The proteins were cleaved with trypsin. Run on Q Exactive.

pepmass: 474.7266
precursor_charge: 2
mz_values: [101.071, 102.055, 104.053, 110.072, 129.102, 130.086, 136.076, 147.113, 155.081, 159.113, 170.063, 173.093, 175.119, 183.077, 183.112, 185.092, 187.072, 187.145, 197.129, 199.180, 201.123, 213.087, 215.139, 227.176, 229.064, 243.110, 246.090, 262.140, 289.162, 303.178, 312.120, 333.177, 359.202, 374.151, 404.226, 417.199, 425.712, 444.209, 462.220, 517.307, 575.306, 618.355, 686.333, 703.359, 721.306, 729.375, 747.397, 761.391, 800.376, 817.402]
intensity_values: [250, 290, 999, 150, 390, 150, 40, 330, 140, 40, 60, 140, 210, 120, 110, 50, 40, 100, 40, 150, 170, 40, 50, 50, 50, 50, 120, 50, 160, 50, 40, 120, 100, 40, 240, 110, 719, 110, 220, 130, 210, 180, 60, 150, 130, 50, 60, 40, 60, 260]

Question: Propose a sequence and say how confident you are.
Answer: MNQIEADK - firm

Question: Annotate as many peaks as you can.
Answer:
ion	m/z
imm. Q	101.071
imm. E	102.055
imm. M	104.053
y_1-H2O	129.102
y_1-NH3	130.086
y_1	147.113
b_2-NH3	229.064
b_2	246.090
y_2	262.140
y_3	333.177
b_3	374.151
y_4-H2O	444.209
y_4	462.220
y_5	575.306
y_6-NH3	686.333
y_6	703.359
y_7-NH3	800.376
y_7	817.402

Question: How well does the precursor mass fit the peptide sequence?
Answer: From the calculated m/z, 474.7264, an error of +0.4 ppm follows.